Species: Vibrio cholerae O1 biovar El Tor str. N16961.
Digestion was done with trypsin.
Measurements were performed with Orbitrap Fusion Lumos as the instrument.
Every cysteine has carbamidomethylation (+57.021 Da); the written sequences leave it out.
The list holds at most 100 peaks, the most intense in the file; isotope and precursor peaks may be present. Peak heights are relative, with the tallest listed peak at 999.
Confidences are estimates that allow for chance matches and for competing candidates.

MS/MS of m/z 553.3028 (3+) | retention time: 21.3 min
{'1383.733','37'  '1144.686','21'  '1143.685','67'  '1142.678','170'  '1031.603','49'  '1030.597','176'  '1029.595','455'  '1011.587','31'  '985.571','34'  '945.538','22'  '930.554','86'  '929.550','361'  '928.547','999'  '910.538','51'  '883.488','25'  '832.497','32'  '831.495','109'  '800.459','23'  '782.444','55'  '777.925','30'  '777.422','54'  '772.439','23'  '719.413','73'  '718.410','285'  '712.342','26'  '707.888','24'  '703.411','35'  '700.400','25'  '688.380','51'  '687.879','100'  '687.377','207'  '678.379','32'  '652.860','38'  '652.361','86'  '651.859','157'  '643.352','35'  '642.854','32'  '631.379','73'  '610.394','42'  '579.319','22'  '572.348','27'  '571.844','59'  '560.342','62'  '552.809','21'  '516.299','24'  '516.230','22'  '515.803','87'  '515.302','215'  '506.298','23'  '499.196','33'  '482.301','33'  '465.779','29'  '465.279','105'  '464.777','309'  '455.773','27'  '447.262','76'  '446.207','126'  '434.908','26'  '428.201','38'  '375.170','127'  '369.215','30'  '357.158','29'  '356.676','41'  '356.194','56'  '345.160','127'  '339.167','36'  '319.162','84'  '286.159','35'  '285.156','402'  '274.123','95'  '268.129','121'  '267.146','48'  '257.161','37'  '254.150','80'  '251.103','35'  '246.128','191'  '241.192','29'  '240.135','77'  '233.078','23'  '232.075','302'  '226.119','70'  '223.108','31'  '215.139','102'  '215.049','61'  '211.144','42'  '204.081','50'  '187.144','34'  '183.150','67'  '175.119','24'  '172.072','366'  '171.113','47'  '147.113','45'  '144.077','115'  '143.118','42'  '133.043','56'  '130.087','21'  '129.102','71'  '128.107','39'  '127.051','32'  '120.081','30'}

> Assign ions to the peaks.
147.113 = y1 +K | 319.162 = y3 +GD | 560.342 = y5 +LK | 631.379 = y6 +A | 718.410 = y7 +S | 831.495 = y8 +L | 928.547 = y9 +P | 464.777 = y9^2+ | 1029.595 = y10 +T | 515.302 = y10^2+ | 1142.678 = y11 +I | 571.844 = y11^2+ | 651.859 = y12^2+ +C | 687.377 = y13^2+ +A | 172.072 = b2 +NG | 285.156 = b3 +L | 356.194 = b4 +A | 516.230 = b5 +C | 129.102 = y1-18 | 130.087 = y1-17 | 700.400 = y7-18 | 910.538 = y9-18 | 455.773 = y9-18^2+ | 1011.587 = y10-18 | 506.298 = y10-18^2+ | 642.854 = y12-18^2+ | 643.352 = y12-17^2+ | 678.379 = y13-18^2+ | 267.146 = b3-18 | 268.129 = b3-17 | 339.167 = b4-17 | 499.196 = b5-17 | 712.342 = b7-18 | 144.077 = a2 | 257.161 = a3 | 143.118 = internal-GL-28 | 171.113 = internal-GL | 183.150 = internal-PL-28 | 187.144 = internal-IT-28 | 204.081 = internal-AC-28 | 211.144 = internal-PL | 215.139 = internal-IT | 232.075 = internal-AC | 246.128 = internal-CI-28 | 274.123 = internal-CI | 345.160 = internal-LAC | 357.158 = internal-CIT-18 | 369.215 = internal-PLSA | 375.170 = internal-CIT | 446.207 = internal-ACIT | 482.301 = internal-PLSAL | 610.394 = internal-PLSALK | 133.043 = C(cam) immonium | 233.078 = internal-AC isotope | 286.159 = b3 isotope | 465.279 = y9^2+ isotope | 465.779 = y9^2+ 2nd isotope | 515.803 = y10^2+ isotope | 572.348 = y11^2+ isotope | 652.361 = y12^2+ isotope | 652.860 = y12^2+ 2nd isotope | 687.879 = y13^2+ isotope | 688.380 = y13^2+ 2nd isotope | 719.413 = y7 isotope | 832.497 = y8 isotope | 929.550 = y9 isotope | 930.554 = y9 2nd isotope | 1030.597 = y10 isotope | 1031.603 = y10 2nd isotope | 1143.685 = y11 isotope | 1144.686 = y11 2nd isotope

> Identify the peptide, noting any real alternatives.
  NGLACITPLSALKGDK (confidence 99%)

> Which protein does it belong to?
Succinate dehydrogenase iron-sulfur subunit (VC_2088, Q9KQB2), residues 71 to 86.

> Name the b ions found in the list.
b2, b3, b4 and b5.

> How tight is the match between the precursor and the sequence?
Theoretical m/z = 553.3029, thus error = -0.2 ppm.